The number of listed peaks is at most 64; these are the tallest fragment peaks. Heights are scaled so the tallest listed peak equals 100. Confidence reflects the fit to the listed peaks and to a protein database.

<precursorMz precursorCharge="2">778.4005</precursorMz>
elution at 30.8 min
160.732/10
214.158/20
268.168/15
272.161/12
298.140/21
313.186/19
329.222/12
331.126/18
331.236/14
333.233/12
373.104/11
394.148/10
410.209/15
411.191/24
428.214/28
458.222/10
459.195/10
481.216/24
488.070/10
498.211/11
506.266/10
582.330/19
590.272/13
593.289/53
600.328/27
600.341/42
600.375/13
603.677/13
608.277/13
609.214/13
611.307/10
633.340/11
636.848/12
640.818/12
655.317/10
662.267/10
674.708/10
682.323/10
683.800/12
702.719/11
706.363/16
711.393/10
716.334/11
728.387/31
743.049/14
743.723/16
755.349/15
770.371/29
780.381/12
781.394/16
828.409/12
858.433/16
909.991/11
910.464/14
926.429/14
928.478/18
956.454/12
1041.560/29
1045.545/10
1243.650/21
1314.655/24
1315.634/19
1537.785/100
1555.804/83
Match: QLADSLAEQPDGALK
Assignment confidence: 99%
Molecular formula: C66H110N18O25
Mass error: -1.6 ppm
Share of listed intensity explained: 37%
Backbone bonds with an ion: 8 of 14
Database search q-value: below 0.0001
Protein: Conserved hypothetical cytosolic protein (CCNA_00380, A0A0H3C5R2)
Protein positions: 150-164
Order not fixed by the main ion series: Q1-L2, A7-E8, P10-G12, A13-K15
Peak annotations: 214.158 -> a2, 272.161 -> int SLA, 313.186 -> b3, 331.236 -> y3, 410.209 -> b4-H2O, 411.191 -> b4-NH3, 428.214 -> b4, 498.211 -> b5-NH3, 582.330 -> y6-H2O, 600.341 -> y6, 611.307 -> b6-NH3, 728.387 -> y7, 828.409 -> b8, 910.464 -> y9-H2O, 928.478 -> y9, 956.454 -> b9, 1041.560 -> y10, 1314.655 -> y13, 1555.804 -> precursor

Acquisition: The material is from Caulobacter vibrioides NA1000. The sample: strain: NA1000; medium: PYE. The proteins underwent trypsin digestion. Spectra were acquired on timsTOF Pro.